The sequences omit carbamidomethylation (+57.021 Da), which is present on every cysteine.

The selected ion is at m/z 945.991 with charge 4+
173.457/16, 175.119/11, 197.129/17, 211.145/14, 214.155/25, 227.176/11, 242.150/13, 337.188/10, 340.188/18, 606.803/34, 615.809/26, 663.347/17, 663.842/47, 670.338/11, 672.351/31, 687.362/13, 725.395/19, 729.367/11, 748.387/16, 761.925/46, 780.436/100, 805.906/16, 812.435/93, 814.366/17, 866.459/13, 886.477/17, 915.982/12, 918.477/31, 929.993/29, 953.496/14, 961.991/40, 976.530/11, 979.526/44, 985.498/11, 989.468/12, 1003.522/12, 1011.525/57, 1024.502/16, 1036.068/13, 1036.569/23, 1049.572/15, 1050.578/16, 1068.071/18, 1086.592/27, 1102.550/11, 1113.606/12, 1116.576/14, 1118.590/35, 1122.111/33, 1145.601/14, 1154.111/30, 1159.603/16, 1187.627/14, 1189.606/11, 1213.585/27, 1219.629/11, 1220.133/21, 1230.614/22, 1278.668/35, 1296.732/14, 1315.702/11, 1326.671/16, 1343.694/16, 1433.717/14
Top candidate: QLGMTRPAFGGNLMATIVSPDHRPQMATVRPGVM(ox)K [65%]; QLGMTRPAFGGNLMATIVSPDHRPQM(ox)ATVRPGVMK [25%]
Species: Fusobacterium nucleatum
Measured neutral mass: 3779.935 Da
Fragment annotation under the best match:
- y14++, 812.435
- y16++, 918.477
- y17++, 961.991
- y18++, 1011.525
- y19++, 1068.071
- y20++, 1118.590
- y21++, 1154.111
- y22++, 1219.629
- b2, 242.150
- b6, 687.362
- b11, 1116.576
- b12, 1230.614
- b12++, 615.809
- b13, 1343.694
- b13++, 672.351
- b18++, 929.993
- y8-NH3, 886.477
- y14-CH4SO++, 780.436
- y18-CH4SO++, 979.526
- y19-CH4SO++, 1036.068
- y20-CH4SO++, 1086.592
- y21-CH4SO++, 1122.111
- y21-NH3++, 1145.601
- y22-CH4SO++, 1187.627
- b6-NH3, 670.338
- b9-NH3, 985.498
- b12-NH3, 1213.585
- b12-H2O++, 606.803
- b13-NH3, 1326.671
- b13-H2O++, 663.347
- b13-NH3++, 663.842
- a2, 214.155
- a13, 1315.702
- y19-CH4SO++ isotope, 1036.569
- y22++ isotope, 1220.133

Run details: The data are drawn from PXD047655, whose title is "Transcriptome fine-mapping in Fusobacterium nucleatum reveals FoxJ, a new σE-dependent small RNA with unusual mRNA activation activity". The sample was taken from Fusobacterium nucleatum subsp. nucleatum ATCC 23726. Protease: trypsin. Fragmentation was carried out by HCD, with Orbitrap Fusion as the instrument.